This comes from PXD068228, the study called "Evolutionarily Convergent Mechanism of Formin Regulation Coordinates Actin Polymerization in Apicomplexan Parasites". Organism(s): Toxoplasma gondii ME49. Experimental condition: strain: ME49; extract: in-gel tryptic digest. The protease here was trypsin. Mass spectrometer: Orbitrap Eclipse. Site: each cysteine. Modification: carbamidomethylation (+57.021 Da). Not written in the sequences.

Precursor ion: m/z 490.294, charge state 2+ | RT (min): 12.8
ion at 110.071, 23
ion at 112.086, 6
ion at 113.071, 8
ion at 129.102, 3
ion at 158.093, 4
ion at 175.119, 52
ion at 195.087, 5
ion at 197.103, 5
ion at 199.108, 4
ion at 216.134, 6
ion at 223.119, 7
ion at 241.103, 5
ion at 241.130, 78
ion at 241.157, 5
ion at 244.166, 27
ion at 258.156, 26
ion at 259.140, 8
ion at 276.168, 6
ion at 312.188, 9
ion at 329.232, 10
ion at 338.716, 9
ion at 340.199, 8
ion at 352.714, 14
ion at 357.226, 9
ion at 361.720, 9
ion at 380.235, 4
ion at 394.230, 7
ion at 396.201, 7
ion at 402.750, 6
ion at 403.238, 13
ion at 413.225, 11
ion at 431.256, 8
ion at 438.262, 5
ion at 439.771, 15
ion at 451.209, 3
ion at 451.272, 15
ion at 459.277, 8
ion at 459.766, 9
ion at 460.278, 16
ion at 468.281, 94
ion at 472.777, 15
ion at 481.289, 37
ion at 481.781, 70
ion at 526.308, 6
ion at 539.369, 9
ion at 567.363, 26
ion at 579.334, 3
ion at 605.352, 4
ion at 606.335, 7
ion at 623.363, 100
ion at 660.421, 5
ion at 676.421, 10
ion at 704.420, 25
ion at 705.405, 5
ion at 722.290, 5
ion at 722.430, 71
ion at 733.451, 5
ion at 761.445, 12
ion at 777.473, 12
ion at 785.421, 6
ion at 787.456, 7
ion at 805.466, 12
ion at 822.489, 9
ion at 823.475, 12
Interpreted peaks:
175.119: y1+ +R
276.168: y2+ +T
413.225: y3+ +H
526.308: y4+ +L
623.363: y5+ +P
312.188: y5++
722.430: y6+ +V
361.720: y6++
439.771: y7++ +R
258.156: b2+ +TR
357.226: b3+ +V
567.363: b5+ +PL
704.420: b6+ +H
352.714: b6++
805.466: b7+ +T
403.238: b7++
158.093: y1-NH3+
259.140: y2-NH3+
396.201: y3-NH3+
605.352: y5-H2O+
606.335: y5-NH3+
705.405: y6-NH3+
431.256: y7-NH3++
241.130: b2-NH3+
340.199: b3-NH3+
787.456: b7-H2O+
394.230: b7-H2O++
329.232: a3+
539.369: a5+
676.421: a6+
777.473: a7+
481.289: p-H2O++
481.781: p-NH3++
110.071: H immonium
112.086: R-NH3 immonium
First choice: TRVPLHTR (confidence 0.99)
Mods: none; Calculated monoisotopic mass: 978.5723 Da; Explained intensity: 70%; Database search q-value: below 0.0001; Order not shown by the fragments: none